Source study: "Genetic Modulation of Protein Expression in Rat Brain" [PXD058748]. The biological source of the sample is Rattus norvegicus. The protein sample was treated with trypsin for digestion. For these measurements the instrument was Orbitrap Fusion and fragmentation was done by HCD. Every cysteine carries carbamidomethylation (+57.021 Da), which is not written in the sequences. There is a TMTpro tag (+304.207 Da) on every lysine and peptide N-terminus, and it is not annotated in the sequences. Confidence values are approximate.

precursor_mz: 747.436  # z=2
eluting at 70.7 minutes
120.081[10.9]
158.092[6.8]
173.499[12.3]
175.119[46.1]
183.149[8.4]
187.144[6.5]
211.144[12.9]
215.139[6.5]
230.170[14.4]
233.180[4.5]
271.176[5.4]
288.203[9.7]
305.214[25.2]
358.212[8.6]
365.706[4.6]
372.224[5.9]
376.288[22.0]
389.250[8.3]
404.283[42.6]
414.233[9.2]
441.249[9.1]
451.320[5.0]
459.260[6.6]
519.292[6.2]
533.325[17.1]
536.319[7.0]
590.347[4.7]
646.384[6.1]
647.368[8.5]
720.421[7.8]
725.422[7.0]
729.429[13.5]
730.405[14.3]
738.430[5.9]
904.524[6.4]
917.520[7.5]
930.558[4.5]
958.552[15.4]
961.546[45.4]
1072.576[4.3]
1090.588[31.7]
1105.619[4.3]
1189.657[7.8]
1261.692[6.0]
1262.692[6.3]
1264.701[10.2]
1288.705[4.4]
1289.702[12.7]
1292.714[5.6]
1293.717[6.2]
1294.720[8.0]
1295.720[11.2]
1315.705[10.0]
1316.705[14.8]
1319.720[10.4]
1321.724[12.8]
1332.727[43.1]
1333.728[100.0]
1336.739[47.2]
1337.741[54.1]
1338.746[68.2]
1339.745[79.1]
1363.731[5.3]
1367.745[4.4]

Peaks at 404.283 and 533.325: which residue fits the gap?
A residue mass of 129.043, that of glutamate (E), matches the observed gap of 129.042.

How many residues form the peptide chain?
It contains 11 residues.

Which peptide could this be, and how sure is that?
VEGGTPLFTLR
P(correct): 99%
Alternatives: -

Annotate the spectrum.
120.081 Imm-F; 158.092 y1-NH3; 175.119 y1; 271.176 y2-NH3; 288.203 y2; 305.214 whole tag; 358.212 internal PLF; 372.224 y3-NH3; 376.288 a1; 389.250 y3; 404.283 b1; 459.260 internal TPLF; 519.292 y4-NH3; 533.325 b2; 536.319 y4; 590.347 b3; 647.368 b4; 729.429 y6-NH3; 730.405 b5-H2O; 738.430 parent-H2O 2+; 904.524 y8; 930.558 a7; 958.552 b7; 961.546 y9; 1072.576 y10-H2O; 1090.588 y10; 1105.619 b8

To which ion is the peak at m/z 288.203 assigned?
It is y2 at m/z 288.203: the last 2 residues (LR), charge 1+.